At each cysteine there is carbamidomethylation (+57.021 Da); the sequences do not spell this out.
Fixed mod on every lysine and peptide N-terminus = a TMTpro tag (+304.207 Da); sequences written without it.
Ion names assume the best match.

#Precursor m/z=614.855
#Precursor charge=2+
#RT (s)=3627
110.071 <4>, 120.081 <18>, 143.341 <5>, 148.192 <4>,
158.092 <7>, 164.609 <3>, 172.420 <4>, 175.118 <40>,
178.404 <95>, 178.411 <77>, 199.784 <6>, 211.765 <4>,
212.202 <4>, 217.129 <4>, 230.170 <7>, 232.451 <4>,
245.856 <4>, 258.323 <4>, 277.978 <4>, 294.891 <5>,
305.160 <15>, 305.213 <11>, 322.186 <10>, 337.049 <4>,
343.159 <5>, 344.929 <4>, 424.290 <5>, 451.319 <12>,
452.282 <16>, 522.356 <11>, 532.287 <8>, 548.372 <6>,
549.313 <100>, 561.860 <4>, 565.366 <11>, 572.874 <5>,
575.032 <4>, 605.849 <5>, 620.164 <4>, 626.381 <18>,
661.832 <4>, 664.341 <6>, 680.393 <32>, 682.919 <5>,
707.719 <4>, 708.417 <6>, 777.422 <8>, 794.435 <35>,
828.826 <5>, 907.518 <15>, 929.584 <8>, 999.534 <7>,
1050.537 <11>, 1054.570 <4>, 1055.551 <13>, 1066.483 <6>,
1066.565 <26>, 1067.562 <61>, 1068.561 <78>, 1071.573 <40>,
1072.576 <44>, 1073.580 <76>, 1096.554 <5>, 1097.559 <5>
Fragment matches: y4 at 549.313 | y1 at 175.118 | b4 at 794.435 | b3 at 680.393 | Imm-F at 120.081 | b1 at 452.282 | y2-NH3 at 305.160 | b5 at 907.518 | cleaved tag at 305.213 | b2 at 565.366 | y2 at 322.186 | y6 at 777.422 | y4-NH3 at 532.287 | y1-NH3 at 158.092 | y5 at 664.341 | precursor-H2O²⁺ at 605.849 | a1 at 424.290 | int IDN at 343.159
ID: FIDNIFR
Posterior probability: 99%
PTMs: only the fixed ones | Theoretical neutral mass: 1227.6936 Da | Explained intensity: 33% | Bonds covered: 6 of 6 | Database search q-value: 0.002 | Organism: Homo sapiens | Neutral mass: 1227.695 Da | Termini: one end was not made by the enzyme | Order not shown by the fragments: none

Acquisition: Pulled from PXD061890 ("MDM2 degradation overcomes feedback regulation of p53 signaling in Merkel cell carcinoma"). Biological source: Homo sapiens. Digestion: trypsin. Instrument: Orbitrap Fusion Lumos (fragmentation by HCD).